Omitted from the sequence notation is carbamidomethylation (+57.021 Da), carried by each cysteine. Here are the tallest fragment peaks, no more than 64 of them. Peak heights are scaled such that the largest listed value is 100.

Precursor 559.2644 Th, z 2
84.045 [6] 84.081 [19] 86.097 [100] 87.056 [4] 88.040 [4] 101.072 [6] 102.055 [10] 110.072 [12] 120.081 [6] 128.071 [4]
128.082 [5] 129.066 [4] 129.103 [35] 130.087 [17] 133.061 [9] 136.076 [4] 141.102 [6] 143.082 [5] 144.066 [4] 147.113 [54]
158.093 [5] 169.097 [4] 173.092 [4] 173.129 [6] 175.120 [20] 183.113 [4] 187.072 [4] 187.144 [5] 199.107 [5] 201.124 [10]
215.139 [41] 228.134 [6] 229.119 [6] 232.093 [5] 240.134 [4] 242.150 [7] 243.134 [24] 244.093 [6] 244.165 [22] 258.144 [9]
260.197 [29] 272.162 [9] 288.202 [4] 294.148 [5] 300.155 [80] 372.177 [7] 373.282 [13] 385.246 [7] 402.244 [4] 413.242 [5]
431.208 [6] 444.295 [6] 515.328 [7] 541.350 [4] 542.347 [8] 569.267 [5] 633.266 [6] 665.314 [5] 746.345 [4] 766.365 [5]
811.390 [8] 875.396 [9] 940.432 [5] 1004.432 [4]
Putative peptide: IEELSDHM(+15.99)K (high)
Calculated mass: 1116.5121 Da
Mass error: +1.9 ppm
Matched intensity: 51%
Source protein: Probable mitochondrial import inner membrane translocase subunit tin-44 (tin-44, O02161)
Observed mass: 1116.514 Da
Stretches of unproven order: S5-D6
Annotation: 84.045 (immonium E-H2O), 84.081 (immonium K-NH3), 86.097 (immonium L/I), 88.040 (immonium D), 102.055 (immonium E), 110.072 (immonium H), 129.103 (y1-H2O), 130.087 (y1-NH3), 147.113 (y1), 215.139 (a2), 243.134 (b2), 294.148 (y2), 372.177 (b3), 431.208 (y3), 569.267 (y5-CH4SO), 633.266 (y5), 746.345 (y6), 811.390 (y7-CH4SO), 875.396 (y7), 940.432 (y8-CH4SO), 1004.432 (y8)

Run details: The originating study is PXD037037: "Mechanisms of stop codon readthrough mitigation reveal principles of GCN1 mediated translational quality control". Species in the dataset: Caenorhabditis elegans and Homo sapiens. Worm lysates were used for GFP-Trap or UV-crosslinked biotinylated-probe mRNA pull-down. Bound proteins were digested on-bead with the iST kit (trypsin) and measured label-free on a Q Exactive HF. Peptides were produced with trypsin as the protease. Instrument = Q Exactive HF; fragmentation = HCD.